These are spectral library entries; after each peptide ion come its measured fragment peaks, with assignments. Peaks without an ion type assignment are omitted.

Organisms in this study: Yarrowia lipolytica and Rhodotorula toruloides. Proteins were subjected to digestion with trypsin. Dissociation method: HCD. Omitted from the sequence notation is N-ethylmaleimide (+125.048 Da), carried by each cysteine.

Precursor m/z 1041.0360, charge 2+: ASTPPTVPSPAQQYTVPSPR
242.11	2	b3-H2O
278.15	4	internal TPP-H2O
296.16	5	internal TPP
395.23	8	internal PPTV
456.25	12	y4
626.35	1	a7
636.33	12	b7-H2O
654.34	12	b7
714.37	4	y13^2
763.90	2	y14^2
862.95	3	y16^2
902.47	3	y17-H2O^2
911.48	83	y17^2
947.49	2	y8
952.99	3	y18-H2O^2
962.01	3	y18^2
1243.64	6	y11
1330.69	3	y12
1409.71	2	y13-H2O
1427.73	100	y13
1526.81	3	y14
1627.84	2	y15
1724.90	7	y16
Conf.: very strong, 99%

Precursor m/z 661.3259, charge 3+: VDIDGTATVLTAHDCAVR
110.07	3	Imm-H
175.12	3	y1
187.11	9	a2
201.12	6	internal TV
215.10	17	b2
229.12	2	internal DI
256.09	2	internal DGT-H2O
274.10	1	internal DGT
328.19	2	b3
413.19	1	y6^2
499.23	2	y8^2
555.77	3	y9^2
573.28	4	y4
589.96	17	y16^3
605.30	4	y10^2
655.83	8	y11^2
688.31	5	y5
691.35	10	y12^2
741.87	8	y13^2
761.37	2	y14-H2O^2
770.38	13	y14^2
818.89	16	y15-H2O^2
825.37	10	y6
827.89	100	y15^2
884.44	28	y16^2
896.40	9	y7
932.94	6	y17-H2O^2
941.95	19	y17^2
997.45	20	y8
1110.53	20	y9
1209.60	7	y10
1310.65	7	y11
Conf.: very strong, 99%

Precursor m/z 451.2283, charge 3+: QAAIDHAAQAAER
110.07	53	Imm-H
175.12	33	y1
253.09	16	internal DH
304.16	11	y2
309.65	58	b6-H2O^2
345.17	31	b7-H2O^2
375.20	26	y3
380.69	21	b8-H2O^2
427.22	41	y8^2
437.22	11	internal AIDH
445.23	100	parent-H2O^3
476.22	11	y9-NH3^2
481.24	43	b5-H2O
484.73	42	y9^2
541.27	26	y10^2
557.27	12	y5-NH3
574.30	38	y5
576.79	40	y11^2
612.31	14	y12^2
645.33	84	y6
690.32	24	b7-NH3
716.37	51	y7
761.36	18	b8-NH3
968.45	14	y9
Conf.: very strong, 99%